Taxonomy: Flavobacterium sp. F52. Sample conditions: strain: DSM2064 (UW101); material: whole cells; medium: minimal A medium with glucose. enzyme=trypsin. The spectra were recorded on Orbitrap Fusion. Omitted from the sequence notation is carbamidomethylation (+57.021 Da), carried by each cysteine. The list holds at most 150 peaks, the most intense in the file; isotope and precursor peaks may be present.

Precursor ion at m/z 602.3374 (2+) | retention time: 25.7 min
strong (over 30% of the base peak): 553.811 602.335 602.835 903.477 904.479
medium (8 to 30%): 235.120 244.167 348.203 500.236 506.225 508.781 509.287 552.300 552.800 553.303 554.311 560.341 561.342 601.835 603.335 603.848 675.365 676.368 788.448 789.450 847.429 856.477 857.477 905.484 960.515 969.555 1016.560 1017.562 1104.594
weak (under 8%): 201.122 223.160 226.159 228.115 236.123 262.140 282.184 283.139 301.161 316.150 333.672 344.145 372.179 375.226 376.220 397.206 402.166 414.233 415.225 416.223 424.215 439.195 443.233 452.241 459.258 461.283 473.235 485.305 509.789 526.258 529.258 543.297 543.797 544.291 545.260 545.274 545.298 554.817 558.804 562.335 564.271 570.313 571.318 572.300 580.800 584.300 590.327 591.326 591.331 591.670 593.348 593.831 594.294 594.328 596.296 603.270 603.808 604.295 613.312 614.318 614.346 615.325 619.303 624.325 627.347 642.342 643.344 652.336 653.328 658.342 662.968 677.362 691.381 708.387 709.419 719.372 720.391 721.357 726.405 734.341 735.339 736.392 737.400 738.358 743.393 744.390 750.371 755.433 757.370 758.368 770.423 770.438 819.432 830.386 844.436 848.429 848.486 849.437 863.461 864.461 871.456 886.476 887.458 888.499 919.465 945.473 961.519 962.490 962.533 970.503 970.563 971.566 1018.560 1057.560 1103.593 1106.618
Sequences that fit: {"PHIIEEQIPK": "99%"}
Modified residues: none
Monoisotopic mass: 1202.6659 Da
Mass error: -4.7 ppm
Bonds covered: 9 of 9
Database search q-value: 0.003
What each peak is: 235.120 is b2; 236.123 is b2 13C; 244.167 is y2; 348.203 is b3; 424.215 is b7++; 461.283 is b4; 485.305 is y4; 500.236 is int IEEQ; 545.298 is y9-NH3++; 553.811 is y9++; 554.311 is y9++ 13C; 554.817 is y9++ 13C2; 562.335 is a5; 590.327 is b5; 591.326 is b5 13C; 593.831 is p-NH3++; 594.328 is p-NH3++ 13C; 602.335 is p++; 602.835 is p++ 13C; 603.335 is p++ 13C2; 614.346 is y5; 719.372 is b6; 743.393 is y6; 744.390 is y6 13C; 819.432 is a7; 830.386 is b7-NH3; 847.429 is b7; 848.429 is b7 13C; 849.437 is b7 13C2; 856.477 is y7; 857.477 is y7 13C; 960.515 is b8; 961.519 is b8 13C; 969.555 is y8; 970.563 is y8 13C; 971.566 is y8 13C2; 1057.560 is b9; 1106.618 is y9